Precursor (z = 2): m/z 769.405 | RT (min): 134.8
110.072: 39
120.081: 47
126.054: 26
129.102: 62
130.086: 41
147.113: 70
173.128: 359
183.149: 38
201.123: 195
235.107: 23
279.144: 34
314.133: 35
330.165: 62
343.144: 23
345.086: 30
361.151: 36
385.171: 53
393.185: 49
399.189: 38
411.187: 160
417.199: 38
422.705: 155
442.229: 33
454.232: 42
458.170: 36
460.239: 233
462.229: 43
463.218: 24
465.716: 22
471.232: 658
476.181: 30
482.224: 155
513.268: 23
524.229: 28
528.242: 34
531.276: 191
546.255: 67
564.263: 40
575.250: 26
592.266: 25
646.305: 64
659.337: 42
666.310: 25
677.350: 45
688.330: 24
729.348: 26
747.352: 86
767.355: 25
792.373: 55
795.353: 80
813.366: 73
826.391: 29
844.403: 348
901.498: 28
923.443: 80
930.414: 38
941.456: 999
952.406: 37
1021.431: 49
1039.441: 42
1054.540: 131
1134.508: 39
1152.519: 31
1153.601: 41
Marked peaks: 147.113 = y1 +K, 901.498 = y8, 279.144 = b2 +(+27.99)-LH, 393.185 = b3 +N, 524.229 = b4 +M, 129.102 = y1-18, 130.086 = y1-17, 417.199 = b7-18^2+, 110.072 = H immonium
ID: (+27.99)-LHNMIVDLDNVVK
Reliability: 30%
Also possible: other (confidence 70%)
Neutral mass: 1536.795 Da

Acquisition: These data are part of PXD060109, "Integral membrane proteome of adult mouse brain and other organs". Species sampled: Mus musculus. Experimental condition: genotype: wild type; material: spleen; extract: integral membrane fraction (carbonate-extracted); time: adult. Peptides were produced with trypsin as the protease.